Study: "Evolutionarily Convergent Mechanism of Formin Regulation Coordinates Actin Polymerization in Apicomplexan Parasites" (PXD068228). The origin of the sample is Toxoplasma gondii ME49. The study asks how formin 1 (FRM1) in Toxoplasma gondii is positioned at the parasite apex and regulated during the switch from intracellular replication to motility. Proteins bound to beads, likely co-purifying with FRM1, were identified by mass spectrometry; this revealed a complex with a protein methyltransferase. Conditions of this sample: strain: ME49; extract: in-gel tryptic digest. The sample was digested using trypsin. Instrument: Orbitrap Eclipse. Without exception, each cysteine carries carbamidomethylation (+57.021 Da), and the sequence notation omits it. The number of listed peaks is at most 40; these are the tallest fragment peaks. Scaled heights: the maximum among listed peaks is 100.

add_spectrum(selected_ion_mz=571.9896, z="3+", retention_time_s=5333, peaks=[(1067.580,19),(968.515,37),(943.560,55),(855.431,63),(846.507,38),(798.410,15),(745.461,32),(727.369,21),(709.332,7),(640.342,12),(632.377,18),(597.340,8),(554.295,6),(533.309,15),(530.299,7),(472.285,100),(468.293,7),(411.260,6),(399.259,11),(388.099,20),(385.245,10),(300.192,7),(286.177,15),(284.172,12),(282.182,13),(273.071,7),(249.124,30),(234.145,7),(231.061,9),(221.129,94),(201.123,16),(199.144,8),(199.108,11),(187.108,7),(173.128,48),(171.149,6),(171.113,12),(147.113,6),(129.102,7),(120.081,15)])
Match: TFLSVVVLGASGDLAHK
Confidence in the match: 0.99
Other possibilities: nothing close
Modified residues: none | Formula: C78H128N20O23 | Calculated mass: 1712.9461 Da | Error: +0.5 ppm | Bonds covered: 10 of 16 | Protein match: Glucose-6-phosphate 1-dehydrogenase (TGME49_278830, A0A125YW58) | Neutral mass: 1712.947 Da | Order not shown by the fragments: T1-F2, L3-V6, G12-D13, L14-A15
Peak annotations: 147.113 = y1 | 284.172 = y2 | 468.293 = y4 | 640.342 = y6 | 727.369 = y7 | 798.410 = y8 | 855.431 = y9 | 968.515 = y10 | 1067.580 = y11 | 249.124 = b2 | 129.102 = y1-18 | 530.299 = b5-18 | 221.129 = a2 | 171.113 = LG internal | 171.149 = VV-28 internal | 187.108 = SV internal | 199.144 = VV internal | 282.182 = LSV-18 internal | 286.177 = SVV internal | 300.192 = LSV internal | 385.245 = SVVV internal | 399.259 = LSVV internal | 120.081 = imm(F)
Probable co-eluting peptide: SLPTLVWLSK, 2+, precursor 572.34. Ions: 201.123 = b2 | 234.145 = y2 | 533.309 = y4 | 632.377 = y5 | 745.461 = y6 | 846.507 = y7 | 943.560 = y8